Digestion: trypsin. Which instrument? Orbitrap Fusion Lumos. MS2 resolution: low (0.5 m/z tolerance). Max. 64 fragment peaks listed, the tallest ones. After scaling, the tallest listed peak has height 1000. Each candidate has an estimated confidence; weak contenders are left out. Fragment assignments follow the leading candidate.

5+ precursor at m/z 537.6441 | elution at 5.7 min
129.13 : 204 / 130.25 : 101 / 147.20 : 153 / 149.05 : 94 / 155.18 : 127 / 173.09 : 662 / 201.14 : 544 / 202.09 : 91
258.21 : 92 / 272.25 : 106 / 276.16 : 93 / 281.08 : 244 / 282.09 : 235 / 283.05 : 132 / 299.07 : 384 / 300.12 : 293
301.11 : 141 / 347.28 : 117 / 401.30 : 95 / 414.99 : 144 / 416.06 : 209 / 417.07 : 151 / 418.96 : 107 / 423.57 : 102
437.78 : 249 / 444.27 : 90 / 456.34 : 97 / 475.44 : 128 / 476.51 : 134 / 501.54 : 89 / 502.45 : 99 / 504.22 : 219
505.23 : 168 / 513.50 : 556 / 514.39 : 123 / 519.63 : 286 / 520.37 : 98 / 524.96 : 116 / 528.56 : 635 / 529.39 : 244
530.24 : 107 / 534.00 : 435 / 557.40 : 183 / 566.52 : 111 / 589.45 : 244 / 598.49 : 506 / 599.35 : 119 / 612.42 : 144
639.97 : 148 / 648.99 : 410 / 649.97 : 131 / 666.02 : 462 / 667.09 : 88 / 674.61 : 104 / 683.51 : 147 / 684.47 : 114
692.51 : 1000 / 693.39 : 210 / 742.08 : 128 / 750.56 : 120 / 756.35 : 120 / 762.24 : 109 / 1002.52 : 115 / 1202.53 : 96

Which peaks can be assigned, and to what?
147.20 -> y1, 276.16 -> y2, 347.28 -> y3, 475.44 -> y4, 612.42 -> y5, 418.96 -> y7^2, 476.51 -> y8^2, 598.49 -> y10^2, 648.99 -> y11^2, 692.51 -> y12^2, 742.08 -> y13^2, 762.24 -> y20^3, 201.14 -> b2, 272.25 -> b3, 401.30 -> b4, 566.52 -> b10^2, 1202.53 -> b11, 129.13 -> y1-H2O, 258.21 -> y2-H2O, 173.09 -> a2

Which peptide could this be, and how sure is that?
AEAEENEKETAVSTEDDSHHKAEK
Assignment confidence: confident

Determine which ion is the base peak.
The ion y12^2 accounts for m/z 692.51: the last 12 residues (STEDDSHHKAEK), charge 2+.